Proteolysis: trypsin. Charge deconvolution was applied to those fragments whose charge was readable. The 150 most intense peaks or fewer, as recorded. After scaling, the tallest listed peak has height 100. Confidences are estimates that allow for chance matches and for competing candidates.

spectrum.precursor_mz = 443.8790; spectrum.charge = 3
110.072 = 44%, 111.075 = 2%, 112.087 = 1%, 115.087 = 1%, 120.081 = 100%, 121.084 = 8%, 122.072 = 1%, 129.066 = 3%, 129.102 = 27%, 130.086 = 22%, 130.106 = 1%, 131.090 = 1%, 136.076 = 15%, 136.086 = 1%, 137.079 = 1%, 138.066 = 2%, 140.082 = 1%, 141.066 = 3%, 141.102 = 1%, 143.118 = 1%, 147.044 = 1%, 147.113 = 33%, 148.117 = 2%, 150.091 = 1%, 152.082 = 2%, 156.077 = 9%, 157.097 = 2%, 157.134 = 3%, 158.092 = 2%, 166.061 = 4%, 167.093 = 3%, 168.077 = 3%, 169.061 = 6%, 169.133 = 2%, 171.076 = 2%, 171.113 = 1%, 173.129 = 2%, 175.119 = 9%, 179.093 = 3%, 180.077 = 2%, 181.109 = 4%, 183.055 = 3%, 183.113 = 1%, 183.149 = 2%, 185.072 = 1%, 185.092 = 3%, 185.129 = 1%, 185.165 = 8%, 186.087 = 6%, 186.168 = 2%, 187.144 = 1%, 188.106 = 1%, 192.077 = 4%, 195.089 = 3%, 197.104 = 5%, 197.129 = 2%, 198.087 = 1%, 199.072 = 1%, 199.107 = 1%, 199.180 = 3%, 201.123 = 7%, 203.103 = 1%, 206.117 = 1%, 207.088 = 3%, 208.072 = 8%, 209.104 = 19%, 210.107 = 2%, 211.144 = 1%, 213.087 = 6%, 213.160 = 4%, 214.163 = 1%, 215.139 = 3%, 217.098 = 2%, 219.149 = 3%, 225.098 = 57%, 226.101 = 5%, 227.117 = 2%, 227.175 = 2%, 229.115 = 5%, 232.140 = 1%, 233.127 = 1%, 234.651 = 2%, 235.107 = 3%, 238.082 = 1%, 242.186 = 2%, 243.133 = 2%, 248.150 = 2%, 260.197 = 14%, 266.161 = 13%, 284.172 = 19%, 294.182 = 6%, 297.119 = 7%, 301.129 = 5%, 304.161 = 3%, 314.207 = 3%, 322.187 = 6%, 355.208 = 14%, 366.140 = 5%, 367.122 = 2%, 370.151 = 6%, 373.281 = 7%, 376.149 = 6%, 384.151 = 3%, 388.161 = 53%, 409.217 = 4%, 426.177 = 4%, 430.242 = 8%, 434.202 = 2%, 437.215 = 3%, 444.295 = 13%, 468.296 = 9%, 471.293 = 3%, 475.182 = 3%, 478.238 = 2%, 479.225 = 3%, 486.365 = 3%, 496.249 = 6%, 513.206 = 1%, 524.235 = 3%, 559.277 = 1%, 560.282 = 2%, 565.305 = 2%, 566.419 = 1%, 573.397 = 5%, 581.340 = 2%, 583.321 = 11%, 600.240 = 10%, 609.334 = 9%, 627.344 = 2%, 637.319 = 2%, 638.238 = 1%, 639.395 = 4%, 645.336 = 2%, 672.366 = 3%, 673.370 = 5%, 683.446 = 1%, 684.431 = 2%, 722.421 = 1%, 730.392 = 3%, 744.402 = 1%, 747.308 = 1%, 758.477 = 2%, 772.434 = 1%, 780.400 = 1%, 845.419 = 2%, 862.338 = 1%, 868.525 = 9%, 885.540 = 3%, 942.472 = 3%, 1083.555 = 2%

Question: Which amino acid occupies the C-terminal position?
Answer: Lysine [K].

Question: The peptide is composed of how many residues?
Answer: Peptide length = 11 residues.

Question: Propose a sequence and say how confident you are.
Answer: SHYPDFDLAHK [99%]

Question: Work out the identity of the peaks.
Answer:
immonium F: 120.08
b2: 225.10
b3: 388.16
immonium H: 110.07
y1: 147.11
y1-H2O: 129.10
y1-NH3: 130.09
y2: 284.17
internal-AH: 209.10
immonium Y: 136.08
y3: 355.21
y2-H2O: 266.16
y5: 583.32
b5: 600.24
y4: 468.30
immonium F iso1: 121.08
internal-PD: 213.09
b3-H2O: 370.15
internal-YPD: 376.15
internal-LAH: 322.19
a2: 197.10
b2 iso1: 226.10
internal-HY: 301.13
internal-AH-CO: 181.11
internal-LA-CO: 157.13
y8: 942.47
internal-PDFD: 475.18
internal-PD-CO: 185.09
b2-H2O: 207.09
internal-DLAH: 437.22
y6: 730.39
y4^2+: 234.65
y7: 845.42
y5-H2O: 565.31
immonium H iso1: 111.08
y1 iso1: 148.12
internal-AH iso1: 210.11
y1-H2O iso1: 130.11
internal-LA: 185.13
y1-NH3 iso1: 131.09
b7: 862.34
b6: 747.31
internal-HYPD: 513.21
immonium Y iso1: 137.08

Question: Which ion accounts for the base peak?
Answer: It is immonium F at m/z 120.081: the immonium ion of phenylalanine.